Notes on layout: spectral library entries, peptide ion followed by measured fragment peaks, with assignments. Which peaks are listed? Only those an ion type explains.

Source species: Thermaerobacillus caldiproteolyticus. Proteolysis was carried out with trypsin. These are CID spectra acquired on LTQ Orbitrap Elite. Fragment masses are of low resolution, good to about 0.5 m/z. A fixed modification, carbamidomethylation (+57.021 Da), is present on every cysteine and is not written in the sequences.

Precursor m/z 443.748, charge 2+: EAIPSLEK
201.0:0.03 <b2>
287.1:0.12 <y5++>
296.1:0.35 <b3-H2O>
314.2:0.04 <b3>
343.7:0.02 <y6++>
393.3:0.03 <b4-H2O>
434.6:0.57 <parent-H2O++>
476.3:0.06 <y4>
573.4:1.00 <y5>
574.3:0.09 <y5 13C>
Posterior probability: 98%

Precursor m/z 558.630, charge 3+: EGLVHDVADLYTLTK
187.1:0.07 <b2>
248.3:0.05 <y2>
361.2:0.07 <y3>
402.4:0.16 <b8-H2O++>
411.2:0.11 <b8++>
427.2:0.09 <y7++>
444.4:0.10 <y4-H2O>
459.8:0.13 <b9-H2O++>
462.5:0.54 <y4>
463.5:0.06 <y4 13C>
525.3:0.08 <b10++>
625.4:1.00 <y5>
626.4:0.29 <y5 13C>
705.1:0.08 <b13-H2O++>
732.4:0.56 <b7-H2O>
738.5:0.25 <y6>
739.7:0.08 <y6 13C>
750.5:0.08 <b7>
803.5:0.14 <b8-H2O>
804.4:0.04 <b8-H2O 13C>
853.5:0.38 <y7>
854.6:0.09 <y7 13C>
918.5:0.66 <b9-H2O>
919.6:0.14 <b9-H2O 13C>
924.6:0.09 <y8>
925.6:0.06 <y8 13C>
1031.6:0.15 <b10-H2O>
1032.8:0.06 <b10-H2O 13C>
Posterior probability: 99%